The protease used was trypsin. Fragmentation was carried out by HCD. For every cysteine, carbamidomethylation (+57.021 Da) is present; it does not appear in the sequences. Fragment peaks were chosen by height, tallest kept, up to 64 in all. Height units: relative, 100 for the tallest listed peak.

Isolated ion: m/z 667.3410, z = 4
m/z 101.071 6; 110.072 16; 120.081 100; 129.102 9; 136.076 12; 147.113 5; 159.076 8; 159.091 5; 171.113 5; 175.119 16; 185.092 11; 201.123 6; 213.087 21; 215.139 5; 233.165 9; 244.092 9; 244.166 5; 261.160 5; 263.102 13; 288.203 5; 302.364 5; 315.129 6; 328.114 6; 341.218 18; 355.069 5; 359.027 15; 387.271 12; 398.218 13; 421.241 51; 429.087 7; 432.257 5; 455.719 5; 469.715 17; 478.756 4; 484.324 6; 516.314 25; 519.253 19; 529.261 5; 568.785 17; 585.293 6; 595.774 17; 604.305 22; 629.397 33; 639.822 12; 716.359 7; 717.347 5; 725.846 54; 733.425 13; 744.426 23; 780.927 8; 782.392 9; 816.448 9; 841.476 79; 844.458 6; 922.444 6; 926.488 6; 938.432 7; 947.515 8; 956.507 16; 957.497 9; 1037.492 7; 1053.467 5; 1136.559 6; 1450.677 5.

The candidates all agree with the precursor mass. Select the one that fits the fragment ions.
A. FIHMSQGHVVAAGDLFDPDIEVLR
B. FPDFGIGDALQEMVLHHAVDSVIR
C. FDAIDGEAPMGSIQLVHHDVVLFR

A, sequence FIHMSQGHVVAAGDLFDPDIEVLR. A count of matched b and y ions gives 24 for A, 3 for B and 3 for C.

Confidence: firm, 99%
Ion assignments: 175.119 (y1), 288.203 (y2), 387.271 (y3), 516.314 (y4), 629.397 (y5), 744.426 (y6), 841.476 (y7), 421.241 (y7^2), 956.507 (y8), 478.756 (y8^2), 261.160 (b2), 398.218 (b3), 529.261 (b4), 938.432 (b8), 469.715 (b8^2), 1037.492 (b9), 519.253 (b9^2), 1136.559 (b10), 568.785 (b10^2), 604.305 (b11^2), 639.822 (b12^2), 1450.677 (b14), 725.846 (b14^2), 782.392 (b15^2), 233.165 (a2), 171.113 (internal-VA), 185.092 (internal-DP-28), 213.087 (internal-DP), 244.092 (internal-AGD), 263.102 (internal-FD), 315.129 (internal-AAGD), 328.114 (internal-DPD), 341.218 (internal-VVAA), 101.071 (Imm-Q), 110.072 (Imm-H), 120.081 (Imm-F), 957.497 (y8 isotope)